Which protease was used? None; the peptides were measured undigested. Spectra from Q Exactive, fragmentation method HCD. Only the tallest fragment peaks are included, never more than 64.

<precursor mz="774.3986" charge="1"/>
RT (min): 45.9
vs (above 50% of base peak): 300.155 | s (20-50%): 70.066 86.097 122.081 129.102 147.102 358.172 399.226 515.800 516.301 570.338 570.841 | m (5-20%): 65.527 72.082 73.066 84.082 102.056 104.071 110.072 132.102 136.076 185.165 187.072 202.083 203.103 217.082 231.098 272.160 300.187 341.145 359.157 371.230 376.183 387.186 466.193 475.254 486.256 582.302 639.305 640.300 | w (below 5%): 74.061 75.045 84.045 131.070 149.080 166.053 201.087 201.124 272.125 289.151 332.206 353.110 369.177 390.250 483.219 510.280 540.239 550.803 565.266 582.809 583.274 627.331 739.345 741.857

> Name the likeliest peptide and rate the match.
  GELVSNGV (confidence 99%)

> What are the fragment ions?
72.082 imm. V; 84.045 imm. E-H2O; 86.097 imm. L/I; 102.056 imm. E; 187.072 b2; 272.160 a3; 289.151 y3; 300.155 b3; 358.172 y4-H2O; 359.157 y4-NH3; 371.230 a4; 376.183 y4; 399.226 b4; 475.254 y5; 486.256 b5; 583.274 b6-NH3; 639.305 b7-H2O; 640.300 b7-NH3

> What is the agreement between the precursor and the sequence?
The theoretical m/z is 774.3992, which gives an error of -0.8 ppm.

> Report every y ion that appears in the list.
y3, y4 and y5.